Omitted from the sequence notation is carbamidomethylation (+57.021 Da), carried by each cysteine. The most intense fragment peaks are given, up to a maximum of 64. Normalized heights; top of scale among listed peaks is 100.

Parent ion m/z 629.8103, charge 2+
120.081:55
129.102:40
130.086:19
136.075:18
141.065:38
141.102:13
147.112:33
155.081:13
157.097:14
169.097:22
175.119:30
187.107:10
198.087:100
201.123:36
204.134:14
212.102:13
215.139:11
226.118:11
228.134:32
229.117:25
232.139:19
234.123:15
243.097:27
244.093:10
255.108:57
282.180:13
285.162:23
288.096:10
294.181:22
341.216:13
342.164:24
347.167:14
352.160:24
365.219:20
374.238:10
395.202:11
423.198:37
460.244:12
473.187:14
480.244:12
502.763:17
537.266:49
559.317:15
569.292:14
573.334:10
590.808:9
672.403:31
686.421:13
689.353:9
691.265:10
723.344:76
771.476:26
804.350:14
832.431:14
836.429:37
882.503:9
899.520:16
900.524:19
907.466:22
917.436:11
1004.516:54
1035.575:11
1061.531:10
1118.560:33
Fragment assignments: y1 147.112; y2 294.181; y3 365.219; y4 480.244; y5 537.266; y6 723.344; y7 836.429; y8 907.466; y9 1004.516; y9++ 502.763; y10 1061.531; y11 1118.560; b1 141.065; b2 198.087; b3 255.108; b4 352.160; b5 423.198; y1-H2O 129.102; y1-NH3 130.086; a5 395.202; int PA-CO 141.102; int GP 155.081; int PA 169.097; int GGP 212.102; int GPA 226.118; int GDA 244.093; int PAL 282.180; imm. F 120.081
Peptide call: [+43.0058]-PGGPALWGDAFK
Chance of being right: 99%
Other contenders: -
Elemental formula: C59H83N15O16
Mass error: -6.5 ppm
Bonds covered: 11 of 11
From protein: Protein NipSnap homolog 3A (NIPSNAP3A, Q9UFN0)

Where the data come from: The origin of the sample is Homo sapiens. Conditions of this sample: run type: fraction series; strain: HEK293; material: cells; dose: 250 µg peptide; fraction: 01. The proteins underwent trypsin digestion. Fragmentation: HCD.